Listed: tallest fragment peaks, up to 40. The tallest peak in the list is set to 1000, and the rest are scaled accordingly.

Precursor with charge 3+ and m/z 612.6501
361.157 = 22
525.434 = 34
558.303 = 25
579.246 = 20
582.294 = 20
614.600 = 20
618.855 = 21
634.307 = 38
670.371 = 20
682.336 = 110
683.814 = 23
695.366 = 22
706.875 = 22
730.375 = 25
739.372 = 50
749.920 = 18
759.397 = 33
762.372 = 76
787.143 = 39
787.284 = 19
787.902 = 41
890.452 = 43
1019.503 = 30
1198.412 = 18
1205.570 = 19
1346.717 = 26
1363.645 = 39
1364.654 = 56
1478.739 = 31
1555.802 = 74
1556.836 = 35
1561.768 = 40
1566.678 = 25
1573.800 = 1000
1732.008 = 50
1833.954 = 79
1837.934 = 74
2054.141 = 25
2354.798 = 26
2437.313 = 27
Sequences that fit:
1) YVPLTDKEKQWSRW - 90%
PTMs: none | Elemental formula: C86H126N22O23 | Cleavages seen: 6 of 13 | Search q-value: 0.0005 | Protein match: Protein-L-isoaspartate(D-aspartate) O-methyltransferase (Pcmt1, P23506) | Precursor neutral mass: 1834.928 Da | Order not shown by the fragments: Y1-V2, P3-L4, T5-K7, W11-W14
Labelled peaks:
634.31	y4
682.34	y10²⁺
730.38	y11-NH3²⁺
762.37	y5
890.45	y6
1019.50	y7
1555.80	y12-H2O
1573.80	y12

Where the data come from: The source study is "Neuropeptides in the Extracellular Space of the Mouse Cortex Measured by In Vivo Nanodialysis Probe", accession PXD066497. Source species: Mus musculus. Protease: none. The mass spectrometer used for acquisition was timsTOF Pro.